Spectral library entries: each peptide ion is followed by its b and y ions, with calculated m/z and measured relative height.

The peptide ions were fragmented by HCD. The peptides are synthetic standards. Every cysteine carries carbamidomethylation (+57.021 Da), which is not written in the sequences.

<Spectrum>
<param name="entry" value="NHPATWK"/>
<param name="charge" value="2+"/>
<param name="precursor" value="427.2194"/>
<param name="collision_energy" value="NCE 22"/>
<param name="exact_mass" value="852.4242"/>
<peak_mz>147.113 252.109 333.192 370.198 434.240 521.247 602.330 707.326</peak_mz>
<int>700 7100 400 2100 300 300 10000 300</int>
<label>"y1" "b2" "y2" "y6 2+" "y3" "b5" "y5" "b6"</label>
</Spectrum>

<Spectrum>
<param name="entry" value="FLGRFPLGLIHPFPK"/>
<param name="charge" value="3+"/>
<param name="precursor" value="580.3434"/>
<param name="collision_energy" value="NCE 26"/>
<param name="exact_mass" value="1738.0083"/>
<peak_mz>147.113 244.166 261.160 311.179 313.176 359.705 369.719 391.234 416.247 426.261 444.758 454.771 474.282 488.287 501.300 557.842 559.840 621.351 625.346 626.372 633.374 674.898 711.424 718.404 738.430 739.935 748.432 796.477 831.488 851.514 888.509 908.535 1001.593 1021.619 1114.677</peak_mz>
<int>1300 2900 1500 400 2000 1400 1600 600 800 600 1000 1000 200 4900 2400 1100 500 900 3301 4800 300 600 300 300 2000 10000 4399 2600 700 500 1801 3201 2500 300 2000</int>
<label>"y1" "y2" "b2" "b5 2+" "y5 2+" "b6 2+" "y6 2+" "y3" "b7 2+" "y7 2+" "b8 2+" "y8 2+" "b4" "y4" "b9 2+" "b10 2+" "y10 2+" "b5" "y5" "b11 2+" "y11 2+" "b12 2+" "y12 2+" "b6" "y6" "y13 2+" "b13 2+" "y14 2+" "b7" "y7" "b8" "y8" "b9" "y9" "b10"</label>
</Spectrum>

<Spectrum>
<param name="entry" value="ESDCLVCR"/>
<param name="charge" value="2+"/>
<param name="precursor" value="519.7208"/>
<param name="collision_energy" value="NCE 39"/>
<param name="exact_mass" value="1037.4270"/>
<peak_mz>175.119 217.082 335.150 354.170 434.218 547.302 707.333 822.360 909.392</peak_mz>
<int>3999 300 7202 200 10000 6802 4199 2400 900</int>
<label>"y1" "b2" "y2" "y5 2+" "y3" "y4" "y5" "y6" "y7"</label>
</Spectrum>

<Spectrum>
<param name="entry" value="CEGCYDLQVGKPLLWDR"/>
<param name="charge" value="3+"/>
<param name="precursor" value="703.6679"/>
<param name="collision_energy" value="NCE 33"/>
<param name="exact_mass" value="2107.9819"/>
<peak_mz>175.119 290.081 290.146 347.102 400.227 476.225 492.785 507.133 542.319 589.309 606.348 662.890 670.196 702.393 720.404 785.223 799.446 801.936 881.951 898.307 910.462 927.541 974.983 984.562 1083.631 1211.690 1324.774 1439.801</peak_mz>
<int>2600 2500 600 2100 800 1200 100 400 300 1200 500 1000 200 700 1100 1200 10000 1300 400 300 2300 900 400 5698 2500 1200 400 300</int>
<label>"y1" "b2" "y2" "b3" "y6 2+" "y3" "y8 2+" "b4" "y9 2+" "y4" "y10 2+" "y11 2+" "b5" "y5" "y12 2+" "b6" "y6" "y13 2+" "y14 2+" "b7" "y15 2+" "y7" "y16 2+" "y8" "y9" "y10" "y11" "y12"</label>
</Spectrum>

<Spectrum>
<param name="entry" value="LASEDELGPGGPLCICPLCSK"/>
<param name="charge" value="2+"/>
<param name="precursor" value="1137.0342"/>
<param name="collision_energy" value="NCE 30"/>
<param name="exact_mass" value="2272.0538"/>
<peak_mz>147.113 185.128 234.145 394.175 401.203 516.230 604.312 645.273 729.849 758.357 764.343 815.378 877.427 1037.458 1247.594 1304.616 1361.637 1458.690 1515.712 1628.796</peak_mz>
<int>300 600 1400 3701 1400 700 9800 2200 3301 3601 8301 1300 2200 3999 3999 2500 1801 8901 10000 1400</int>
<label>"y1" "b2" "y2" "y3" "b4" "b5" "y5" "b6" "y13 2+" "b7" "y6" "b8" "y7" "y8" "y10" "y11" "y12" "y13" "y14" "y15"</label>
</Spectrum>

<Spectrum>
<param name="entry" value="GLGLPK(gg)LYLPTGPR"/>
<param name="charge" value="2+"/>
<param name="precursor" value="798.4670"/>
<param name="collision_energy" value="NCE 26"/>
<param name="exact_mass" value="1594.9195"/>
<peak_mz>171.113 228.134 341.218 527.294 628.362 640.378 680.409 684.904 713.414 769.956 793.493 803.441 916.525 956.556 1069.641 1158.663 1255.716</peak_mz>
<int>100 1000 500 1300 10000 600 300 600 500 100 400 1000 700 200 500 200 3201</int>
<label>"b2" "b3" "b4" "y5" "y10 2+" "y6" "b6" "y11 2+" "y12 2+" "y13 2+" "b7" "y7" "y8" "b8" "b9" "y9" "y10"</label>
</Spectrum>

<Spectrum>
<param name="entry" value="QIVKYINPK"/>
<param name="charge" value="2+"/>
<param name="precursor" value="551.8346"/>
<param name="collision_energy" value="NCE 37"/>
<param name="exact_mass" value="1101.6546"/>
<peak_mz>147.113 242.150 244.166 341.218 358.208 381.729 431.263 471.293 632.377 634.356 762.451 861.519 974.603</peak_mz>
<int>2200 2200 10000 300 3899 900 300 1801 300 3899 2600 2800 100</int>
<label>"y1" "b2" "y2" "b3" "y3" "y6 2+" "y7 2+" "y4" "b5" "y5" "y6" "y7" "y8"</label>
</Spectrum>